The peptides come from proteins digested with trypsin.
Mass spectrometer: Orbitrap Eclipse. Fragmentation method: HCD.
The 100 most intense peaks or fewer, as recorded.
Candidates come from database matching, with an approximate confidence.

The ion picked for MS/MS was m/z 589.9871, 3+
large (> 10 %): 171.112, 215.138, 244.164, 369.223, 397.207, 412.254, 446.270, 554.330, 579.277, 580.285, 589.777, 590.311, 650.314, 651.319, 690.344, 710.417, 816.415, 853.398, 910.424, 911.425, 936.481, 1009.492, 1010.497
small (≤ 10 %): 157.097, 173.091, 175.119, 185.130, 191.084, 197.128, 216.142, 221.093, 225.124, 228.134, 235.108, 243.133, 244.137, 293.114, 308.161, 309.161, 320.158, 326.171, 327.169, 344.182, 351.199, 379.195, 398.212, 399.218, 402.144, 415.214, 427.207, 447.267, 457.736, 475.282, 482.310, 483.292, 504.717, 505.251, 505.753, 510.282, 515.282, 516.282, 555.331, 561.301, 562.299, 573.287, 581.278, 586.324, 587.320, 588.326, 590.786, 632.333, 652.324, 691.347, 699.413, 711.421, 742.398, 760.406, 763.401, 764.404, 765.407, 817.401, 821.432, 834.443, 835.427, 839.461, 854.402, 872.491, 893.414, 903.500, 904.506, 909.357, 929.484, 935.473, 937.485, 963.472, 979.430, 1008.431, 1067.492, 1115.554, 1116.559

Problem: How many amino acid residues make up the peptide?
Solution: The peptide is 18 residues long.

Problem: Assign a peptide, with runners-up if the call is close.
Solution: LKSEGTAELEGVAAPAPK
Confidence: very high
Also possible: none

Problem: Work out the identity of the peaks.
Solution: 244.164: y(2), 412.254: y(4), 483.292: y(5), 554.330: y(6), 710.417: y(8), 839.461: y(9), 515.282: b(5), 344.182: b(7)++, 816.415: b(8), 929.484: b(9), 1115.554: b(11), 555.331: y(6) 13C, 711.421: y(8) 13C, 1116.559: b(11) 13C